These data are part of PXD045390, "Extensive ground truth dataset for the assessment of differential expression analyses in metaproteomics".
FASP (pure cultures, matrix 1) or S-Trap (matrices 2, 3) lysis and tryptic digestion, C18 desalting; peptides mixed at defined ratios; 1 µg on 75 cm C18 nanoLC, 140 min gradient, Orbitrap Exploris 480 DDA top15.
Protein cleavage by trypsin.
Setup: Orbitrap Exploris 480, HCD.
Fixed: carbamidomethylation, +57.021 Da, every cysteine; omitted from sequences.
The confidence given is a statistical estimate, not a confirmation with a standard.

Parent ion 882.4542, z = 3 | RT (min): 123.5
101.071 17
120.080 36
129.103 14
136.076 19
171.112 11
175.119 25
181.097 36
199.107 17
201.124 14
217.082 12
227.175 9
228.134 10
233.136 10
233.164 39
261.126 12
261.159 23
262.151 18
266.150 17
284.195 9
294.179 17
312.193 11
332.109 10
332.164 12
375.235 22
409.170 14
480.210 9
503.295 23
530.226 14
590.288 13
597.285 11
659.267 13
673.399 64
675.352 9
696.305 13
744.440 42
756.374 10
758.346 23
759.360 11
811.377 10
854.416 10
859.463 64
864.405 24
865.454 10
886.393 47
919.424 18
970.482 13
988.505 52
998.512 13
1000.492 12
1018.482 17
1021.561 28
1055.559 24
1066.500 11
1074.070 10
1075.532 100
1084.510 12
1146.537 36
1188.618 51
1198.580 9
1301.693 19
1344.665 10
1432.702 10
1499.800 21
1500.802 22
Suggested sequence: FLPSVMDEVQPTLLSEDAGLQISR
Posterior probability: 99%
Calculated mass: 2644.3418 Da | Matched intensity: 69% | Cleavages seen: 16 of 23 | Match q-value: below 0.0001 | Observed mass: 2644.341 Da
Annotated peaks: 101.07 = imm. Q | 120.08 = imm. F | 171.11 = int(GL) | 175.12 = y1 | 181.10 = int(PT-H2O) | 199.11 = int(PT) | 201.12 = int(LS) | 217.08 = int(SE) | 227.18 = int(LL) | 228.13 = int(VQ) | 233.16 = a2 | 261.16 = b2 | 262.15 = y2 | 294.18 = int(PTL-H2O) | 312.19 = int(PTL) | 332.11 = int(SED) | 375.24 = y3 | 503.30 = y4 | 530.23 = int(PSVMD) | 659.27 = int(PSVMDE) | 673.40 = y6 | 675.35 = b6 | 744.44 = y7 | 859.46 = y8 | 919.42 = b8 | 970.48 = y9-H2O | 988.51 = y9 | 1000.49 = b9-H2O | 1018.48 = b9 | 1075.53 = y10 | 1146.54 = b10 | 1188.62 = y11 | 1301.69 = y12 | 1344.67 = b12 | 1499.80 = y14 | 1500.80 = y14 isotope